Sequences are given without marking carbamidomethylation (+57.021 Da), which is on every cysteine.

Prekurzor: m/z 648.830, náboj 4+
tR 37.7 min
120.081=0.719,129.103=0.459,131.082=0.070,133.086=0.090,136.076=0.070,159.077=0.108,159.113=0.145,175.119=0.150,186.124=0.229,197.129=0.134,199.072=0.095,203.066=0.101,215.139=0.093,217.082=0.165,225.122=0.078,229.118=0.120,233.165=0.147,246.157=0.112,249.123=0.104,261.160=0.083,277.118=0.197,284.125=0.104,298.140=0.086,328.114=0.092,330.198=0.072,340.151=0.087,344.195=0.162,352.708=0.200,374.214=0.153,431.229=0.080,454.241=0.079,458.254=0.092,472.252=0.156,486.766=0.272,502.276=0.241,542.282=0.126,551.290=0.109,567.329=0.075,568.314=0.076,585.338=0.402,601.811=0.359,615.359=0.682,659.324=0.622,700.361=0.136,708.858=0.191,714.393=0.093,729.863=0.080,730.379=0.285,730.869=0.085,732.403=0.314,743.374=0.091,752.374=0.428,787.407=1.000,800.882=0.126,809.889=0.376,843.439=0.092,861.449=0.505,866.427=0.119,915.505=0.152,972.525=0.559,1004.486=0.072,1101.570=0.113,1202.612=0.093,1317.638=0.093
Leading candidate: LTKQ(deam)LFEIDSVDTEGKGDIQQAR
Confidence: uncertain, 45%
Lower-ranked matches: LTKQLFEIDSVDTEGKGDIQQAR selected as M+1 - uncertain, 45%
Annotation, assuming the first: {"imm. F": 120.081, "y1": 175.119, "internal GK": 186.124, "b2-H2O": 197.129, "internal DT-H2O": 199.072, "internal DS": 203.066, "b2": 215.139, "internal DT": 217.082, "internal ID": 229.118, "internal LF-CO": 233.165, "y2": 246.157, "internal FE-CO": 249.123, "internal LF": 261.160, "internal FE": 277.118, "y3": 374.214, "y8(2+)": 458.254, "y9(2+)": 486.766, "y4": 502.276, "y10-H2O(2+)": 542.282, "y10(2+)": 551.290, "y11(2+)": 601.811, "y5": 615.359, "y12(2+)": 659.324, "y13(2+)": 708.858, "y6": 730.379, "y14-H2O(2+)": 743.374, "y14(2+)": 752.374, "y7": 787.407, "y15-H2O(2+)": 800.882, "y15(2+)": 809.889, "y16(2+)": 866.427, "y8": 915.505, "y9": 972.525, "y18(2+)": 1004.486, "y10": 1101.570, "y11": 1202.612, "y12": 1317.638}

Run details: The origin of the sample is Homo sapiens. Fragmentation = HCD.